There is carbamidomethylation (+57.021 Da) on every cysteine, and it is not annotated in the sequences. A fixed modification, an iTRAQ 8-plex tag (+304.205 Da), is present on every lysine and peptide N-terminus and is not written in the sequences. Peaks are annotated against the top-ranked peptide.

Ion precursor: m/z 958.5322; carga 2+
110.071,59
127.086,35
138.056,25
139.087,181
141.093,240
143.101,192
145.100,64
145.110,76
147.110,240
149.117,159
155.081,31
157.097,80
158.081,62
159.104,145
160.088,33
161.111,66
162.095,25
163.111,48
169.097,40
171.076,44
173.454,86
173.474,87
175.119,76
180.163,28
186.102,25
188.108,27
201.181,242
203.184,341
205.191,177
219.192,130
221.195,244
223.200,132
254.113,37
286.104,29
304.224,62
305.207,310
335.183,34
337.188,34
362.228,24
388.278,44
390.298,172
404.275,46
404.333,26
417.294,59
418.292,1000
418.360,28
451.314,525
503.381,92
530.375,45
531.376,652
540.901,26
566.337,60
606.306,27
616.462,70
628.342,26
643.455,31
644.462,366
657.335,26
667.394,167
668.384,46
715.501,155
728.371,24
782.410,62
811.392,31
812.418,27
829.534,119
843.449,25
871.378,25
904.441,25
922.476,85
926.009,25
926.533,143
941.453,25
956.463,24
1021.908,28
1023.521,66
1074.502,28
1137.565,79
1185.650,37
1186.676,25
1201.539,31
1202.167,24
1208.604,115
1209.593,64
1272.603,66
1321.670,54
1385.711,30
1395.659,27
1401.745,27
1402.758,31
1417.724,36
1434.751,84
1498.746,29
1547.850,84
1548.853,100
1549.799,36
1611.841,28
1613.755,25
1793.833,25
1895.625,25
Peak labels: 390.298 [a_1], 418.292 [b_1], 451.314 [y_1], 503.381 [a_2], 531.376 [b_2], 566.337 [y_2], 616.462 [a_3], 644.462 [b_3], 667.394 [y_3], 715.501 [b_4], 782.410 [y_4], 829.534 [b_5], 922.476 [y_6-CH4SO], 926.533 [precursor-CH4SO^2+], 1023.521 [y_7-CH4SO], 1137.565 [y_8-CH4SO], 1201.539 [y_8], 1272.603 [y_9], 1321.670 [y_10-CH4SO], 1385.711 [y_10], 1401.745 [b_11-CH4SO], 1402.758 [b_11-CH4SO isotope], 1434.751 [y_11-CH4SO], 1498.746 [y_11]
Putative IDs: {"ILIANTGM[Oxidation]DTDK": 0.99}
Modified residues: oxidation on M8 | Monoisotopic mass: 1915.0546 Da | Intensity explained: 44% | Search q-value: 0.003 | Precursor neutral mass: 1915.050 Da | Stretches of unproven order: T6-M8

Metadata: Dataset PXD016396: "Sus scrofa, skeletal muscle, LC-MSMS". Sample from Sus scrofa domesticus. Conditions of this sample: run type: fraction series; strain: Duroc x Landrace x Large White crossbred; material: longissimus dorsi skeletal muscle; multiplexed diets: control (1.31% lysine), lysine deficiency (0.83% lysine), lysine rescue, pooled reference; fraction: 12. The protein sample was treated with trypsin for digestion. The measurements used Orbitrap Fusion as the mass spectrometer and HCD for fragmentation.